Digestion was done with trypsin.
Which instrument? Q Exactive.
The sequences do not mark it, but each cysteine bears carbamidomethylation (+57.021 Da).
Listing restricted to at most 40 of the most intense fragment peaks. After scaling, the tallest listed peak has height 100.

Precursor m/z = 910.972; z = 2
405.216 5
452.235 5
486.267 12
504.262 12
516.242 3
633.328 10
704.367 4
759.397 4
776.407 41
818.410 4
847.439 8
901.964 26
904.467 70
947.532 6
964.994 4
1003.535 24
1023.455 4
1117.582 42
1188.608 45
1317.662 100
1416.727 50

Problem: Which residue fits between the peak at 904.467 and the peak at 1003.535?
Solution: They sit 99.068 apart, and that matches valine (V) (residue mass 99.068).

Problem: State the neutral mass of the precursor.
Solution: The expression (m/z − 1.00728) × 2 evaluates to 1819.929 Da.

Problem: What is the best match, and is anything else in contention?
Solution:
- EFKVEANVGAPQVNYR, 99%

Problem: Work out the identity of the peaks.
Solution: 405.216 (b3); 486.267 (b4-H2O); 633.328 (b5); 704.367 (b6); 776.407 (y6); 818.410 (b7); 847.439 (y7); 901.964 (p-H2O²⁺); 904.467 (y8); 1003.535 (y9); 1117.582 (y10); 1188.608 (y11); 1317.662 (y12); 1416.727 (y13)

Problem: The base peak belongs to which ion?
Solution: The peak at m/z 1317.662 is the ion y12, which here means the last 12 residues (EANVGAPQVNYR), charge 1+.

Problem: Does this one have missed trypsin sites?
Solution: Cleavage was missed after K3, for a total of 1.

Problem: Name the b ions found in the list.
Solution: b3, b5, b6 and b7.

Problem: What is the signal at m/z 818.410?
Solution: The identity of the m/z 818.410 peak is b7: the first 7 residues (EFKVEAN), charge 1+.